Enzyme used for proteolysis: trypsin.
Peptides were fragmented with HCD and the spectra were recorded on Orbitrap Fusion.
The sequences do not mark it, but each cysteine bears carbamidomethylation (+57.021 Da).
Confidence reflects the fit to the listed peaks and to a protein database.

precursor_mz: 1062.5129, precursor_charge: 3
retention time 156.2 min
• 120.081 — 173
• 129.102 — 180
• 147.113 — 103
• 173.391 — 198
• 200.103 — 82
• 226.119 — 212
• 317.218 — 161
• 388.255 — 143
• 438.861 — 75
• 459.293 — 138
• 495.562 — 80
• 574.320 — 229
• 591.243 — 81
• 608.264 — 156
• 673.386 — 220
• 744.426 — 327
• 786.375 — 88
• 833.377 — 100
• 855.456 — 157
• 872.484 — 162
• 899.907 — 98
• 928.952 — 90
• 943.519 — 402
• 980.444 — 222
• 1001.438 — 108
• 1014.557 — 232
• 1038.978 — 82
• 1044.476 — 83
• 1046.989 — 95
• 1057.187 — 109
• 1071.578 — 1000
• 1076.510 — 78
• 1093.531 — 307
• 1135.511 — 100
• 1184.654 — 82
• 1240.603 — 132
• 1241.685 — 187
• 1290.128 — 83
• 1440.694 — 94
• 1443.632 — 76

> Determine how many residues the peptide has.
It contains 30 residues.

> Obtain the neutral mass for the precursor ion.
3184.517 Da, where the mass equals 3 times (m/z − 1.00728).

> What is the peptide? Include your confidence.
YKSDNPQFIFAQNDEM[+15.9949]GLGAAQAVDAAGLK (99%)

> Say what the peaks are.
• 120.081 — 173 imm F
• 129.102 — 180 y1-H2O
• 147.113 — 103 y1
• 173.391 — 198 ?
• 200.103 — 82 AQ internal
• 226.119 — 212 PQ internal
• 317.218 — 161 y3
• 388.255 — 143 y4
• 438.861 — 75 ?
• 459.293 — 138 y5
• 495.562 — 80 ?
• 574.320 — 229 y6
• 591.243 — 81 b5-NH3
• 608.264 — 156 b5
• 673.386 — 220 y7
• 744.426 — 327 y8
• 786.375 — 88 ?
• 833.377 — 100 b7
• 855.456 — 157 y9-NH3
• 872.484 — 162 y9
• 899.907 — 98 ?
• 928.952 — 90 y19-H2O 2+
• 943.519 — 402 y10
• 980.444 — 222 b8
• 1001.438 — 108 b17 2+
• 1014.557 — 232 y11
• 1038.978 — 82 ?
• 1044.476 — 83 ?
• 1046.989 — 95 ?
• 1057.187 — 109 ?
• 1071.578 — 1000 y12
• 1076.510 — 78 b9-NH3
• 1093.531 — 307 b9
• 1135.511 — 100 ?
• 1184.654 — 82 y13
• 1240.603 — 132 b10
• 1241.685 — 187 y14
• 1290.128 — 83 ?
• 1440.694 — 94 ?
• 1443.632 — 76 ?

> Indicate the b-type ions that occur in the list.
b5, b7, b8, b9, b10 and b17.

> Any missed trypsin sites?
1, namely after K2.